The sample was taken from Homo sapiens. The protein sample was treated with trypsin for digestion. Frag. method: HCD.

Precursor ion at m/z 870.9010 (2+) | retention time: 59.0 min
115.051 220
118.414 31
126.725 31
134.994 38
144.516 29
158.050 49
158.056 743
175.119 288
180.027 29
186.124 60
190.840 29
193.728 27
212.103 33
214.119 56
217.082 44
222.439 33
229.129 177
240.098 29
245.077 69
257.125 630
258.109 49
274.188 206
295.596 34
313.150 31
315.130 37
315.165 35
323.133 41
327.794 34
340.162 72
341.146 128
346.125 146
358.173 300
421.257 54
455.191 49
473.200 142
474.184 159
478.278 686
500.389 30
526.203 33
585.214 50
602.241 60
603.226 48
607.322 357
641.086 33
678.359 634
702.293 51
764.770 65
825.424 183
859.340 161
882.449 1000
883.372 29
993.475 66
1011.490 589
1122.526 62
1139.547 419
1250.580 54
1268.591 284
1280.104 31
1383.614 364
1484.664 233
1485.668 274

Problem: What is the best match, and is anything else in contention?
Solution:
1. [Carbamyl]-NVTDEQEGFAEGFVR (near certain, 99%)

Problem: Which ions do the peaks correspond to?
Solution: y8 at 882.449, b1 at 158.056, y4 at 478.278, y6 at 678.359, b2 at 257.125, y9 at 1011.490, y10 at 1139.547, y12 at 1383.614, y5 at 607.322, b3 at 358.173, y1 at 175.119, y11 at 1268.591, y13 iso1 at 1485.668, y13 at 1484.664, y2 at 274.188, y7 at 825.424, a2 at 229.129, b7 at 859.340, internal TDEQ at 474.184, internal TDE at 346.125, b4 at 473.200, b3-17 at 341.146, b3-18 at 340.162, internal DE at 245.077, y9-18 at 993.475, y10-17 at 1122.526, b5 at 602.241, y11-18 at 1250.580, y3 at 421.257, b5-17 at 585.214, internal EQ at 258.109, b4-18 at 455.191, internal TD at 217.082, internal QEG at 315.130, b2-17 at 240.098

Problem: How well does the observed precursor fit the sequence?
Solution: m/z calculated: 870.8948. Resulting error: +7.1 ppm.